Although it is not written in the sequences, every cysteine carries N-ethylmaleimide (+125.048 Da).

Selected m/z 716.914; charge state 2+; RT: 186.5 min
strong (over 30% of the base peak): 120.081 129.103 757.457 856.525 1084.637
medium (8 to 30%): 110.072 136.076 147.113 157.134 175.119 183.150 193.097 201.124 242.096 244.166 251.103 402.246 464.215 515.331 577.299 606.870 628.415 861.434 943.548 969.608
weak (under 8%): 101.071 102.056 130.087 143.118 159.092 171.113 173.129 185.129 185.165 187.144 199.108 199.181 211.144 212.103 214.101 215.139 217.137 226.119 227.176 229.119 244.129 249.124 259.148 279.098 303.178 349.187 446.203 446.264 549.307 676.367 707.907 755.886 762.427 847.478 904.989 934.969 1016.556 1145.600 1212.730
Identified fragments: 175.12 y1, 303.18 y2, 402.25 y3, 515.33 y4, 628.42 y5, 757.46 y6, 856.53 y7, 969.61 y8, 1084.64 y9, 1212.73 y10, 606.87 y10++, 349.19 b3, 464.22 b4, 577.30 b5, 676.37 b6, 446.20 b4-H2O, 193.10 a2, 549.31 a5, 707.91 p-H2O++, 199.18 LL-CO internal, 201.12 DI-CO internal, 227.18 LL internal, 229.12 DI internal, 244.13 KD internal, 101.07 Q immonium, 102.06 E immonium, 136.08 Y immonium
Candidate sequences:
1. GYKDIVELLVQR, probability 0.99
Molecular formula: C65H109N17O19 | Calculated monoisotopic mass: 1431.8086 Da | Matched intensity: 52% | Bond coverage: 10 of 11 | Source protein: Ankyrin repeat-rich membrane spanning, isoform P (Arms, Q9W2I0) | Protein positions: 313-324 | Neutral mass: 1431.813 Da | Order taken from the database: G1-Y2

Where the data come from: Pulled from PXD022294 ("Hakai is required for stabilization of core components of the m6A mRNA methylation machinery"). Material from Drosophila melanogaster was analysed. Experimental condition: strain: S2R+; material: cells; genotype: control knockdown (lacZ dsRNA). The protease used was trypsin. Data were collected with HCD fragmentation on Q Exactive Plus.